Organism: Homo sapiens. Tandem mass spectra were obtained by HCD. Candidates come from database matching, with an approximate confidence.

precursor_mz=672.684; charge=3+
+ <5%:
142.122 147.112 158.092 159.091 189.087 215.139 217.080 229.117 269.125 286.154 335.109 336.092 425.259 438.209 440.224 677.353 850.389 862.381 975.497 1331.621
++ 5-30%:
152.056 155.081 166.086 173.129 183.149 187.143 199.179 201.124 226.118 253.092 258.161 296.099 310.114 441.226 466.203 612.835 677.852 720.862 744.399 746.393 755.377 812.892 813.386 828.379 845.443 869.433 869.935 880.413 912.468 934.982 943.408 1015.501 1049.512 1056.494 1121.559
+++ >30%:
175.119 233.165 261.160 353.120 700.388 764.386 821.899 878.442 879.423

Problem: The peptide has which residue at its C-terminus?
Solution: Arginine, written R.

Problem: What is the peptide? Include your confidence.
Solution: FLIDSSEGVRPDGFAHIR (confident, 99%)

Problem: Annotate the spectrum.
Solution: y1-17 (158.09); y1 (175.12); int(SE-28) (189.09); int(ID-28) (201.12); int(SE) (217.08); int(ID) (229.12); a2 (233.17); b2 (261.16); y3 (425.26); y11(2+) (612.84); y12(2+) (677.35); y12(2+) iso1 (677.85); y6 (700.39); y14-18(2+) (755.38); y14(2+) (764.39); y15-18(2+) (812.89); y15-17(2+) (813.39); y15(2+) (821.90); y16-18(2+) (869.43); y16-17(2+) (869.94); y16(2+) (878.44); y8 (912.47); y17(2+) (934.98)